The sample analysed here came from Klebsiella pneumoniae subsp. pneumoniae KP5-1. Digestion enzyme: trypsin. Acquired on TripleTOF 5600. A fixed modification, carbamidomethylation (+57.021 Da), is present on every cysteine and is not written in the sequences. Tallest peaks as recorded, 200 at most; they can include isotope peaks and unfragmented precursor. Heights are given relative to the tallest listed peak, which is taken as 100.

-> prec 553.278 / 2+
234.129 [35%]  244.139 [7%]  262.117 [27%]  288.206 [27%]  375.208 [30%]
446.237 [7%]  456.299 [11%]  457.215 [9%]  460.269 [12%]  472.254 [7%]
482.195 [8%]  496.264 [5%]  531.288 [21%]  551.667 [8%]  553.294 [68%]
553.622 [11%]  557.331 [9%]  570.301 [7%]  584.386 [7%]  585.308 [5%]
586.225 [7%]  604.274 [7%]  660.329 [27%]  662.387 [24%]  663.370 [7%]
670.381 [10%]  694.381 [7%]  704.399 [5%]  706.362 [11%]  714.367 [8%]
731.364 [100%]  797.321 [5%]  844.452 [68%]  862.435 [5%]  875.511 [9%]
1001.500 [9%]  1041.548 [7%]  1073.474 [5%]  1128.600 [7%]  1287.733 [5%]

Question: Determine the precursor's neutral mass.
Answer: (m/z − 1.00728) × 2 = 1104.541 Da.

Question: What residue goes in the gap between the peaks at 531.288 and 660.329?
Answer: The residue matching the gap of 129.041 is glutamate (E), residue mass 129.043.

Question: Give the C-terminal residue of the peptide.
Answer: Arginine, written R.

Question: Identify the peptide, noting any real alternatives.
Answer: NFLAEAGDIR
Probability correct: 90%

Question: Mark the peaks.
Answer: y2 288.206, y5 531.288, y6 660.329, y7 731.364, y8 844.452, y9 2+ 496.264, b2 262.117, b3 375.208, b4 446.237, a2 234.129

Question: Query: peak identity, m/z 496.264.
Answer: m/z 496.264 is labelled y9 2+, which refers to the last 9 residues (FLAEAGDIR), charge 2+.

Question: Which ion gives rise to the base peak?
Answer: Identity of m/z 731.364: y7 - the last 7 residues (AEAGDIR), charge 1+.

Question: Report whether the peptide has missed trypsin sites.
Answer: It has none.